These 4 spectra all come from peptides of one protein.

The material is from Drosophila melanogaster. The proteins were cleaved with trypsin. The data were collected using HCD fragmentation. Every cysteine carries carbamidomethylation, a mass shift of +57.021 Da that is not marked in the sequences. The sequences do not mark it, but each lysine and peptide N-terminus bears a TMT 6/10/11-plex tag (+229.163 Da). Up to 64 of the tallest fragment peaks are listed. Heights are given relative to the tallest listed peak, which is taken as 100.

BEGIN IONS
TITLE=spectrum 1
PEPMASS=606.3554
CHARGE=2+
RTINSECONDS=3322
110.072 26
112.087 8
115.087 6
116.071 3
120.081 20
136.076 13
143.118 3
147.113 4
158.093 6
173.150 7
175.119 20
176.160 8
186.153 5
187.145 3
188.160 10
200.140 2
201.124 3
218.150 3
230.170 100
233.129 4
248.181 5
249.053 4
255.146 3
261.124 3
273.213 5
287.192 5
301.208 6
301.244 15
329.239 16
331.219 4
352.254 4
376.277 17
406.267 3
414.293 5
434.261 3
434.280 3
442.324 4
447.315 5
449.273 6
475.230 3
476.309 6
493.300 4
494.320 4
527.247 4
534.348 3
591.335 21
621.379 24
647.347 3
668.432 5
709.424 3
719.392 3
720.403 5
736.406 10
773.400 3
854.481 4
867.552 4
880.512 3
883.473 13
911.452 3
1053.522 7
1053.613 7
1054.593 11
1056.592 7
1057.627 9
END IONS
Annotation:
376.277  y1
447.315  y2
534.348  y3
621.379  y4
736.406  y5
883.473  y6
329.239  b1
476.309  b2
591.335  b3
301.244  a1
120.081  Imm-F
230.170  cleaved tag
Ranked matches:
1) VFDSSAK - 99%

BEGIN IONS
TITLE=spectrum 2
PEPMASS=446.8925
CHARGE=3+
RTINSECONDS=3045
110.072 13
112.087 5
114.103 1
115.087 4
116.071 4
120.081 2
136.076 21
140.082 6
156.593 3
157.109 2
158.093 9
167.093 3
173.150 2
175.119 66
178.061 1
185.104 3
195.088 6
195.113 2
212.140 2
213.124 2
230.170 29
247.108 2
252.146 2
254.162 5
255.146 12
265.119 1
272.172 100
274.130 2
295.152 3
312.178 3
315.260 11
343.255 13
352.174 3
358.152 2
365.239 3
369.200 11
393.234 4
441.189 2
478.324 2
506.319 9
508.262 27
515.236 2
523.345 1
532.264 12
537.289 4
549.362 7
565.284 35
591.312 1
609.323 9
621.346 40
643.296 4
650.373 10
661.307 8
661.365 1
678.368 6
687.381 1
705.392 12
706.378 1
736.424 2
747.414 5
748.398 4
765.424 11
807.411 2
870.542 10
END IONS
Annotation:
175.119  y1
312.178  y2
156.593  y2(2+)
369.200  y3
185.104  y3(2+)
532.264  y4
661.307  y5
393.234  b1
508.262  b2
565.284  b3
678.368  b4
807.411  b5
157.109  y1-H2O
158.093  y1-NH3
295.152  y2-NH3
352.174  y3-NH3
515.236  y4-NH3
643.296  y5-H2O
365.239  a1
537.289  a3
650.373  a4
167.093  internal GH-CO
195.088  internal GH
358.152  internal YGH
110.072  Imm-H
112.087  Imm-R-NH3
136.076  Imm-Y
230.170  cleaved tag
Ranked matches:
1) YDGIEYGHR - 99%

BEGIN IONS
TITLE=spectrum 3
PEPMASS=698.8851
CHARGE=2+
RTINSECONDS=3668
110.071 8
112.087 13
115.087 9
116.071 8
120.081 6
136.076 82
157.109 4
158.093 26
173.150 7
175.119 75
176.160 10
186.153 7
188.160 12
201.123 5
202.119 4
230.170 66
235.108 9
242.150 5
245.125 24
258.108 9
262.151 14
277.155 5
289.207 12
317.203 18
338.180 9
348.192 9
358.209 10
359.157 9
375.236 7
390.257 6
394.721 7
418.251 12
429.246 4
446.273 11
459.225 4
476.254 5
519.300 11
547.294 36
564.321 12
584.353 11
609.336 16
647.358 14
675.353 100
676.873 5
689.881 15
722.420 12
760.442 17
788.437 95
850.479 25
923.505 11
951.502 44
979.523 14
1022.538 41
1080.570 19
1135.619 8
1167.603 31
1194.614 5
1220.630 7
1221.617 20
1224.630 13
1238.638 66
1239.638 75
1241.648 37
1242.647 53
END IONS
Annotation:
175.119  y1
262.151  y2
375.236  y3
446.273  y4
609.336  y5
722.420  y6
850.479  y7
979.523  y8
1080.570  y9
317.203  b1
418.251  b2
547.294  b3
675.353  b4
788.437  b5
951.502  b6
1022.538  b7
1135.619  b8
157.109  y1-H2O
158.093  y1-NH3
245.125  y2-NH3
358.209  y3-NH3
429.246  y4-NH3
289.207  a1
390.257  a2
519.300  a3
647.358  a4
760.442  a5
923.505  a6
689.881  precursor-H2O(2+)
201.123  internal LS
235.108  internal YA
242.150  internal QL
258.108  internal EQ
277.155  internal LY
348.192  internal LYA
359.157  internal TEQ
476.254  internal QLYA
112.087  Imm-R-NH3
136.076  Imm-Y
230.170  cleaved tag
Ranked matches:
1) STEQLYALSR - 99%

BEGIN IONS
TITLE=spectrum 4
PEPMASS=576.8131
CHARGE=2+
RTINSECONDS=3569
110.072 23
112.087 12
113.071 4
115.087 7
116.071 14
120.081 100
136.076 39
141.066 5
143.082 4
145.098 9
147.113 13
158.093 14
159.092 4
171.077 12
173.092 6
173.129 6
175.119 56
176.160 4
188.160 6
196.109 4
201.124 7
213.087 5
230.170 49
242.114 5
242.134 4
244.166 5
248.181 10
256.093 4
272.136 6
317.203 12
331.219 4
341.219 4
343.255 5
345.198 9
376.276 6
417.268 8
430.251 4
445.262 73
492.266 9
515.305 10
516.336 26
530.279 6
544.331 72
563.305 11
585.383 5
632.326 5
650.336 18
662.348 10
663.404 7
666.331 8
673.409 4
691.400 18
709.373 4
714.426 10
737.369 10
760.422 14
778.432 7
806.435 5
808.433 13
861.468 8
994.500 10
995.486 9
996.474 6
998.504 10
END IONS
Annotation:
175.119  y1
808.433  y7
345.198  b1
492.266  b2
563.305  b3
650.336  b4
158.093  y1-NH3
272.136  y2-NH3
632.326  b4-H2O
317.203  a1
112.087  Imm-R-NH3
120.081  Imm-F
230.170  cleaved tag
Ranked matches:
1) DFASLTNR - 98%

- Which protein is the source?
  Glutamyl-tRNA(Gln) amidotransferase subunit A, mitochondrial (GatA, Q9VE09).

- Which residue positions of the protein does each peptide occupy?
  YDGIEYGHR (332-340), STEQLYALSR (346-355), VFDSSAK (400-406), DFASLTNR (427-434).

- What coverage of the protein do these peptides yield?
  7% (34 of 508 residues).